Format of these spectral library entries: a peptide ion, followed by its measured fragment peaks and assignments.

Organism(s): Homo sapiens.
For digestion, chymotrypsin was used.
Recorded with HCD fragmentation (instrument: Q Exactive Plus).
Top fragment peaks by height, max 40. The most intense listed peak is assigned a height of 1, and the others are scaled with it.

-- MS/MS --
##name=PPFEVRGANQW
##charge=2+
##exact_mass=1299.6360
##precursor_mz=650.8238
	110.071 / 0.17
	120.081 / 0.36 = imm F
	126.055 / 0.17
	129.102 / 0.31
	143.118 / 0.39
	159.091 / 0.28 = imm W
	171.112 / 0.24
	185.092 / 0.20
	185.165 / 0.21
	188.070 / 0.29
	205.097 / 0.20 = y1
	217.133 / 0.27
	245.128 / 0.17
	279.133 / 0.80
	407.192 / 0.81
	440.067 / 0.15
	500.252 / 0.17
	548.779 / 0.19 = b10(2+)
	557.781 / 0.23
	578.274 / 0.47
	593.799 / 0.29
	602.297 / 0.51 = y10(2+)
	636.828 / 0.47
	642.309 / 0.19 = precursor-NH3(2+)
	693.436 / 0.20
	701.895 / 0.20
	702.350 / 0.18
	744.854 / 0.19
	777.746 / 0.20
	778.077 / 0.26
	780.459 / 0.14
	810.770 / 0.16
	811.101 / 0.21
	830.421 / 0.20 = y7
	871.438 / 0.15
	959.468 / 0.27 = y8
	999.501 / 0.15
	1087.474 / 0.19
	1106.537 / 0.53 = y9
	1203.588 / 1.00 = y10
Confidence: very high, 99%

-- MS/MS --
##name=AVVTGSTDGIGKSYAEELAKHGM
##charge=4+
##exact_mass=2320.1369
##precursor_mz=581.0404
	110.071 / 0.10 = imm H
	128.107 / 0.12
	129.102 / 0.13
	136.075 / 0.06 = imm Y
	143.118 / 1.00 = a2
	159.076 / 0.14 = internal-TG
	171.112 / 0.66 = b2
	173.128 / 0.24 = internal-VT-CO
	186.123 / 0.07 = internal-GK
	201.123 / 0.20 = internal-VT
	207.079 / 0.04 = y2
	225.159 / 0.06
	240.134 / 0.05
	246.108 / 0.05 = internal-TGS
	270.180 / 0.11 = b3
	344.138 / 0.29 = y3
	472.232 / 0.09 = y4
	487.774 / 0.07
	543.269 / 0.14 = y5
	602.960 / 0.05 = y17(3+)
	631.972 / 0.06 = y18(3+)
	632.298 / 0.05
	632.642 / 0.05
	650.978 / 0.11 = y19(3+)
	656.354 / 0.10 = y6
	678.658 / 0.06
	684.660 / 0.17 = y20(3+)
	710.847 / 0.19 = y13(2+)
	767.385 / 0.05 = y14(2+)
	785.394 / 0.08 = y7
	795.898 / 0.20 = y15(2+)
	853.412 / 0.14 = y16(2+)
	863.921 / 0.05
	903.937 / 0.11 = y17(2+)
	914.440 / 0.09 = y8
	947.444 / 0.06 = y18(2+)
	975.961 / 0.22 = y19(2+)
	985.476 / 0.06 = y9
	1026.486 / 0.09 = y20(2+)
	1235.569 / 0.06 = y11
Confidence: very high, 99%

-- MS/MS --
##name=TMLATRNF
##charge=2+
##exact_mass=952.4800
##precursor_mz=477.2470
	101.071 / 0.05
	104.053 / 0.04 = imm M
	110.071 / 0.05
	113.071 / 0.04
	120.081 / 0.06 = imm F
	129.102 / 0.06
	136.076 / 0.07
	157.097 / 0.75
	157.133 / 0.03 = internal-LA-CO
	165.054 / 0.05
	166.086 / 0.04 = y1
	169.097 / 0.02
	182.081 / 0.03
	185.128 / 0.03 = internal-LA
	205.080 / 0.02
	205.100 / 0.84 = a2
	217.137 / 0.06 = internal-ML-CO
	233.095 / 0.36 = b2
	241.130 / 0.03
	245.132 / 0.02 = internal-ML
	329.193 / 0.02 = internal-ATR
	346.179 / 0.04 = b3
	419.205 / 0.02 = y3-NH3
	436.233 / 0.03 = y3
	442.276 / 0.03 = internal-LATR
	461.248 / 0.04
	467.275 / 0.02
	502.808 / 0.03
	537.277 / 0.19 = y4
	556.320 / 0.02
	574.328 / 0.04
	590.304 / 0.02 = y5-H2O
	608.314 / 0.55 = y5
	645.372 / 0.05
	703.389 / 0.03 = y6-H2O
	704.376 / 0.03 = y6-NH3
	713.904 / 0.03
	714.408 / 0.04
	721.398 / 1.00 = y6
	852.439 / 0.05 = y7
Confidence: very high, 99%